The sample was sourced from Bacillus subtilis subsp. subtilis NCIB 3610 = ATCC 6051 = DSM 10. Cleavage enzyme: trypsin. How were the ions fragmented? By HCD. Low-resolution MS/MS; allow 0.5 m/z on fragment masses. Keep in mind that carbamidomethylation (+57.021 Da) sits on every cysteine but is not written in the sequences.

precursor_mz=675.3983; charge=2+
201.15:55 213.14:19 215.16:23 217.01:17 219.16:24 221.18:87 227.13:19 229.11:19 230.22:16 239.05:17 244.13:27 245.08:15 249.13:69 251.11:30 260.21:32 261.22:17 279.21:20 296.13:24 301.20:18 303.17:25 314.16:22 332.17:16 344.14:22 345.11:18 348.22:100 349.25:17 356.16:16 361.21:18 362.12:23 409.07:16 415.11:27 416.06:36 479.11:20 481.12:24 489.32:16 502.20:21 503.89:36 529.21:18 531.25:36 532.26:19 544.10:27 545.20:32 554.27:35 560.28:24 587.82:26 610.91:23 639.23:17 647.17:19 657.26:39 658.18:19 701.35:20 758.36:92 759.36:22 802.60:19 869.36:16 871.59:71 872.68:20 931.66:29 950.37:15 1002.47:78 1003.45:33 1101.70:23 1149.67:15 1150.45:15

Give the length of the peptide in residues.
The peptide has 13 residues.

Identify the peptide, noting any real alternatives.
SLFMIGGLGLTLK (confidence 0.99)

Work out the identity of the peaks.
201.15 b2, 260.21 y2, 348.22 b3, 361.21 y3, 479.11 b4, 531.25 y5, 701.35 y7, 758.36 y8, 759.36 y8 isotope, 871.59 y9, 872.68 y9 isotope, 1002.47 y10, 1003.45 y10 isotope, 1149.67 y11

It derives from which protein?
NADH dehydrogenase-like protein YumB (yumB, O05267), residues 387 to 399.

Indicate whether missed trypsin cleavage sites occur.
No, none.

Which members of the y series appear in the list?
y2, y3, y5, y7, y8, y9, y10 and y11.